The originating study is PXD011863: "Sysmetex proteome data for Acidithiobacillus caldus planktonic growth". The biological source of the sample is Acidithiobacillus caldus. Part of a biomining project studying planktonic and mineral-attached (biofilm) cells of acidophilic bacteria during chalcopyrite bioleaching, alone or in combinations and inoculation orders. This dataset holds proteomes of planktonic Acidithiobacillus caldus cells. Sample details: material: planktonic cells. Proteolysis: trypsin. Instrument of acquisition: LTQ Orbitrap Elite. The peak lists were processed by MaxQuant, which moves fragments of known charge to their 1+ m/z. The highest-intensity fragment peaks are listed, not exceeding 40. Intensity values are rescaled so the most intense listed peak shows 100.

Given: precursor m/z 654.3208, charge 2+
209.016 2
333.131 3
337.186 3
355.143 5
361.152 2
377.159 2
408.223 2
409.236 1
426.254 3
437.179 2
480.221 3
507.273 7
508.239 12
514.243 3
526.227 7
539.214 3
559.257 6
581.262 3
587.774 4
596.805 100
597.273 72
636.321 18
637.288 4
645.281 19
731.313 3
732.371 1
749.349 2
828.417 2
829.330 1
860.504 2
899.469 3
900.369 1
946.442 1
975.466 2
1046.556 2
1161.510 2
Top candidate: DHRAPATPEGEK (confident)
Formula: C54H86N18O20 | Monoisotopic mass: 1306.6266 Da | Error: +0.4 ppm | Bonds covered: 6 of 11 | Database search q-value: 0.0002 | Source protein: Leucine--tRNA ligase (leuS, A0A1E7Z045) | Residues: 28-39 | Protein's organism: Acidithiobacillus caldus | Residues whose order the peaks leave open: H2-R3, P5-T7, P8-E9, G10-E11
Peak annotations:
209.016 2 unassigned
333.131 3 unassigned
337.186 3 unassigned
355.143 5 unassigned
361.152 2 unassigned
377.159 2 unassigned
408.223 2 unassigned
409.236 1 unassigned
426.254 3 unassigned
437.179 2 unassigned
480.221 3 b4
507.273 7 unassigned
508.239 12 b10-NH3++
514.243 3 unassigned
526.227 7 unassigned
539.214 3 unassigned
559.257 6 y5
581.262 3 b11++
587.774 4 y11-H2O++
596.805 100 y11++
597.273 72 unassigned
636.321 18 unassigned
637.288 4 unassigned
645.281 19 unassigned
731.313 3 unassigned
732.371 1 b7-NH3
749.349 2 b7
828.417 2 y8
829.330 1 unassigned
860.504 2 unassigned
899.469 3 y9
900.369 1 unassigned
946.442 1 unassigned
975.466 2 b9
1046.556 2 unassigned
1161.510 2 b11